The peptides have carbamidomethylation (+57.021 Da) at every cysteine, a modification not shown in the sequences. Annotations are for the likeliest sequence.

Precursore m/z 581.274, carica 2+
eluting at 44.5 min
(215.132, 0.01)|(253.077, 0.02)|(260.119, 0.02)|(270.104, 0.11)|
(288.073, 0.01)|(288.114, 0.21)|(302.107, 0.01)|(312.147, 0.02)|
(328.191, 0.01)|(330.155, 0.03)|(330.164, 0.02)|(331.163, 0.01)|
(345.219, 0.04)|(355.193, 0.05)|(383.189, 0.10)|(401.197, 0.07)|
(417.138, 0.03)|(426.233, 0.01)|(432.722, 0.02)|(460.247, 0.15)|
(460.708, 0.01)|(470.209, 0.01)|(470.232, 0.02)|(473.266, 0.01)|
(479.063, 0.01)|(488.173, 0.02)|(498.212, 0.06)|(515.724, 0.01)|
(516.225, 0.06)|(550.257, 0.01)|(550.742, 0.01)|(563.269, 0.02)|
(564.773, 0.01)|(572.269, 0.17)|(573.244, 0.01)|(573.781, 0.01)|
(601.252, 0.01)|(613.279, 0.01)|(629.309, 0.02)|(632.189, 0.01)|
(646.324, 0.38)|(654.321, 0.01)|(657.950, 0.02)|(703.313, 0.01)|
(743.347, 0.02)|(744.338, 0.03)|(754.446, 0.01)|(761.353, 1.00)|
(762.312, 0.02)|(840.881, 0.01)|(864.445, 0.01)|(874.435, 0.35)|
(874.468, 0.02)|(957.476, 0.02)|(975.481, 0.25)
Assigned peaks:
345.219 y3 +AVR
460.247 y4 +D
646.324 y5 +W
761.353 y6 +D
874.435 y7 +I
975.481 y8 +T
288.114 b3 +DAT
401.197 b4 +I
516.225 b5 +D
328.191 y3-NH3
743.347 y6-H2O
957.476 y8-H2O
270.104 b3-H2O
383.189 b4-H2O
498.212 b5-H2O
260.119 a3
572.269 parent-H2O²⁺
330.164 internal-TID
417.138 internal-DWD
488.173 internal-DWDA
ID: DATIDWDAVR - secure
Modified residues: none
Elemental formula: C50H76N14O18
Bonds covered: 6 of 9
Observed mass: 1160.533 Da

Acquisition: Protease used: trypsin.